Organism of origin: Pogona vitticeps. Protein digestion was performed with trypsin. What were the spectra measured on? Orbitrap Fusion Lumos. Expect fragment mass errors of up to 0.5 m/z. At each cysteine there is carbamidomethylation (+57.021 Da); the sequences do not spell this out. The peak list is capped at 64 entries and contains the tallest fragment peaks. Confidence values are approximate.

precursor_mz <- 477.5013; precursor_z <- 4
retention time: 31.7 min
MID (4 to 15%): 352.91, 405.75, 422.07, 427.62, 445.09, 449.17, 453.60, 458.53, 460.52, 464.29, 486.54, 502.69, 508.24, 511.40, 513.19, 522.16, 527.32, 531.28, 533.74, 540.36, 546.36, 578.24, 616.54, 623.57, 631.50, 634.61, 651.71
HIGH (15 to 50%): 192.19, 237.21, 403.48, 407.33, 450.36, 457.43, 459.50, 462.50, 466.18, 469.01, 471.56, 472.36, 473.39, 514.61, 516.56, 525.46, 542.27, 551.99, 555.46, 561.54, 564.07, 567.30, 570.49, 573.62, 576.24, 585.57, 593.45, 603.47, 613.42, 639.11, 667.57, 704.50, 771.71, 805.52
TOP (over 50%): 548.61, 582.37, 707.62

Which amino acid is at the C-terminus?
K = lysine.

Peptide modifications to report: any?
None.

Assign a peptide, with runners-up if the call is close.
YTTKHLNDETTSKQIK [99%]

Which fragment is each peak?
237.21 → a2
472.36 → y12+++
516.56 → y4 or y9-H2O++
525.46 → y9++
548.61 → y14+++
551.99 → b9++
582.37 → y10++ or y15+++
603.47 → y5
631.50 → b5
639.11 → y11++
704.50 → y6
707.62 → y12++
771.71 → y13++
805.52 → y7

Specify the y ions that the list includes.
y5, y6, y7, y9, y11, y12, y13 and y14.

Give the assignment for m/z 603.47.
For m/z 603.47, the assignment is y5: the last 5 residues (SKQIK), charge 1+.